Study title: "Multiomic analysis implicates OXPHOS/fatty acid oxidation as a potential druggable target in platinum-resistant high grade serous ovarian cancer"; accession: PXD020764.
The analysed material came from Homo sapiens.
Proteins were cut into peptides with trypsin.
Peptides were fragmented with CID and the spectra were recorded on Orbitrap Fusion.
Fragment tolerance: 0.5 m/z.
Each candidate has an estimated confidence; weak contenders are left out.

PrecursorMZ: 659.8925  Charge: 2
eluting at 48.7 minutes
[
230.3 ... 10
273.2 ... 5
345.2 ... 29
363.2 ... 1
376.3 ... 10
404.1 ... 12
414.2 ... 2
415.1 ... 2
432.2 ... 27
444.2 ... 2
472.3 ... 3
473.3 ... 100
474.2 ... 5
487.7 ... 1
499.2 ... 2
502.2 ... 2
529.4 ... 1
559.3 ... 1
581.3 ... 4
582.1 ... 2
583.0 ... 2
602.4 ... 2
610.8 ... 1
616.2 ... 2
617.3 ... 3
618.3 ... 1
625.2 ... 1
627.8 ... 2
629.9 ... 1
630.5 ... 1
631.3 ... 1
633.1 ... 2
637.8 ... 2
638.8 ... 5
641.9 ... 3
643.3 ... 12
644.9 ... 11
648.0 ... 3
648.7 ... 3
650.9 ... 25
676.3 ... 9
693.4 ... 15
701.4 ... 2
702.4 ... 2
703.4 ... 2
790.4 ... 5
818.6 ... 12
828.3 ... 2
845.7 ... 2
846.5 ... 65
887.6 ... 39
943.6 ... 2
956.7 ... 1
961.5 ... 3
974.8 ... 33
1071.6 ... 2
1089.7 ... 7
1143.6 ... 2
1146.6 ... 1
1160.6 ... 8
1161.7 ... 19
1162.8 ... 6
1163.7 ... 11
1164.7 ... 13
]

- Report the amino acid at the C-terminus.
  Lysine, written K.

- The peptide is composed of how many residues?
  7 residues long.

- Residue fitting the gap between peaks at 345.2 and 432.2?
  Between the peaks lies a gap of 87.0, matching serine (S), for which the residue mass is 87.0.

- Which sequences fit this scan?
  1. [TMT6plex]-DSPFK[Acetyl]PK[TMT6plex] (99%)

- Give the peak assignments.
  345.2: b1
376.3: y1
404.1: a2
432.2: b2
472.3: b6^2
473.3: y2
474.2: y2 13C
643.3: y3
650.9: precursor-H2O^2
676.3: b4
790.4: y4
846.5: b5
887.6: y5
974.8: y6

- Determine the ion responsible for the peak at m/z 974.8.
  m/z 974.8 corresponds to y6, i.e. the last 6 residues (SPFKPK), charge 1+.

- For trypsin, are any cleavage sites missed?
  None were missed.

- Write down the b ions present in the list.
  b1, b2, b4, b5 and b6.

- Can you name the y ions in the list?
  y1, y2, y3, y4, y5 and y6.